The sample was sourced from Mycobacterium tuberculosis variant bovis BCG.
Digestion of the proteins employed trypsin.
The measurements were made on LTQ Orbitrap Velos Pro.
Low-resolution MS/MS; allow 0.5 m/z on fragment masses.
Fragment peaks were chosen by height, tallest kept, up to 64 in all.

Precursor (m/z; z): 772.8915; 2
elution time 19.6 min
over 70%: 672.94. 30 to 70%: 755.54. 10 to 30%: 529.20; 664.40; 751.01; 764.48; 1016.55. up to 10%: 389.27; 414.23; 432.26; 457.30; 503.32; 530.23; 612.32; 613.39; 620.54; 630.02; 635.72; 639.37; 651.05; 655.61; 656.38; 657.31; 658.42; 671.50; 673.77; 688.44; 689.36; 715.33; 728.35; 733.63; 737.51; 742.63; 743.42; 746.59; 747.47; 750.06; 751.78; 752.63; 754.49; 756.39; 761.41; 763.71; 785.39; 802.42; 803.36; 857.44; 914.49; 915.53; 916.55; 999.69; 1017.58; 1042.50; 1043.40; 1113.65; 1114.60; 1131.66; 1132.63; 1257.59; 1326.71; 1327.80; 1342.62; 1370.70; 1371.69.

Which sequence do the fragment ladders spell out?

Precursor: m/z 772.8915; charge: 2+; neutral mass: 1543.768 Da.

Here is the y series, read from the C-terminus and starting from water plus a proton (19.018):
y ion 389.27: +370.25 = a gap of unknown composition
y ion 503.32: +114.05 = N
y ion 688.44: +185.12 = a gap that fits A + N, or G + K/Q (order open)
y ion 802.42: +113.98 = N
y ion 915.53: +113.11 = L/I
y ion 1016.55: +101.02 = T
y ion 1131.66: +115.11 = D
Final y -> MH+: 413.12 = a gap of unknown composition

Take a proton (1.007) as the start and read the b series from the N-terminus:
b ion 414.23: +413.22 = a gap of unknown composition
b ion 529.20: +114.97 = D
b ion 743.42: +214.22 = a gap that fits D + V, or L/I + T (order open)
b ion 857.44: +114.02 = N
b ion 914.49: +57.05 = G
b ion 1042.50: +128.01 = K/Q
b ion 1257.59: +215.09 = a gap that fits K/Q + S, or N + T (order open)
b ion 1370.70: +113.11 = L/I
From the final b ion to the whole peptide (MH+ minus water): 156.07 = R

The complement of y 389.27 lies 101.08 from b 1257.59: T

Putting the steps together: [413.22 Da]DTLNG(K/Q)NTLR. This is not a full sequence. I and L are not distinguished.

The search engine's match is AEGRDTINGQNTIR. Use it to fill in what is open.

413.22 Da is AEGR, whose residues add up to 413.202.
The whole peptide comes to 1543.770 Da, against 1543.768 measured.

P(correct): 99%
Peak annotations: {"389.27": "y3", "414.23": "b4", "503.32": "y4", "529.20": "b5", "530.23": "b5 M+1", "612.32": "b6-H2O", "672.94": "y12++", "688.44": "y6", "689.36": "y6 M+1", "743.42": "b7", "763.71": "precursor-H2O++", "802.42": "y7", "803.36": "y7 M+1", "857.44": "b8", "914.49": "b9", "915.53": "y8", "916.55": "y8 M+1", "1016.55": "y9", "1017.58": "y9 M+1", "1042.50": "b10", "1043.40": "b10 M+1", "1113.65": "y10-H2O", "1131.66": "y10", "1132.63": "y10 M+1", "1257.59": "b12", "1370.70": "b13", "1371.69": "b13 M+1"}